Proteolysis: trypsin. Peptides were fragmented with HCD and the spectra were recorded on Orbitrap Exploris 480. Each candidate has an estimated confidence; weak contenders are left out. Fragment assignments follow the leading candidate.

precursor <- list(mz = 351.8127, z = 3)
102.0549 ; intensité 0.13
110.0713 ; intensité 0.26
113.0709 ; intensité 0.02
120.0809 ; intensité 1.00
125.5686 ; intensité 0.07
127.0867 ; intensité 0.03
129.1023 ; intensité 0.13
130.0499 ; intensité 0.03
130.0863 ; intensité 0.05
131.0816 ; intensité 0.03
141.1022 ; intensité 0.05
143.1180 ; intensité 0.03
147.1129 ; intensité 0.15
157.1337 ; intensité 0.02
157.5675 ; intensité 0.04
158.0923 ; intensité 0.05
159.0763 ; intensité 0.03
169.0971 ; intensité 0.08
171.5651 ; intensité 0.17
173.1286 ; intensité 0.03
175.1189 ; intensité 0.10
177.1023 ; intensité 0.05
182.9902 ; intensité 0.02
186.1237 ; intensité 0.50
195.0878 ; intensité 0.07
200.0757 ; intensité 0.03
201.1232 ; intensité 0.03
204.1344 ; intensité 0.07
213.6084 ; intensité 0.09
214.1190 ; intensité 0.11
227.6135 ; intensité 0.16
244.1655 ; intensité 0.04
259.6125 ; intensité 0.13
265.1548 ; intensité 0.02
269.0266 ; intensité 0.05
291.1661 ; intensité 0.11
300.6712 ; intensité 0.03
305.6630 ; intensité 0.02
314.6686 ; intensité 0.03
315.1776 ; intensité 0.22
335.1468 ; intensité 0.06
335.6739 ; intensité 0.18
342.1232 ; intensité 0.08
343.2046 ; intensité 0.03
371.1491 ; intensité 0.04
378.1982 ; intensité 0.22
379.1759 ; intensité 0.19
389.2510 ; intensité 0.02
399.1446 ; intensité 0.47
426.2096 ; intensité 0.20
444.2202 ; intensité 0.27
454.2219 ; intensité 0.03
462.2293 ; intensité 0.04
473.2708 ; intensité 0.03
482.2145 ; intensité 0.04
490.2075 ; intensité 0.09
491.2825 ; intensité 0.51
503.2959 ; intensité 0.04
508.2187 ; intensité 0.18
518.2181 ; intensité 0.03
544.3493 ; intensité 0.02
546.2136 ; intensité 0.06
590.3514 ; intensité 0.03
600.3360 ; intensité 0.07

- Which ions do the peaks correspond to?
  175.1189 = y1 +R | 379.1759 = y3 +GM[Oxidation] | 508.2187 = y4 +E | 195.0878 = b2 +HG | 342.1232 = b3 +M[Oxidation] | 171.5651 = b3^2 | 399.1446 = b4 +G | 200.0757 = b4^2 | 546.2136 = b5 +F | 158.0923 = y1-NH3 | 315.1776 = y3-CH4SO | 444.2202 = y4-CH4SO | 490.2075 = y4-H2O | 335.1468 = b4-CH4SO | 482.2145 = b5-CH4SO | 371.1491 = a4 | 518.2181 = a5 | 102.0549 = immonium E | 110.0713 = immonium H | 120.0809 = immonium F

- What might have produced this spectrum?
    HGM[Oxidation]GFEGM[Oxidation]R: secure, 99%
Probably mixed in: NVLSSGK [z=2] - 147.1129 = y1 | 204.1344 = y2 | 214.1190 = b2 | 291.1661 = y3 | 378.1982 = y4 | 491.2825 = y5 | 590.3514 = y6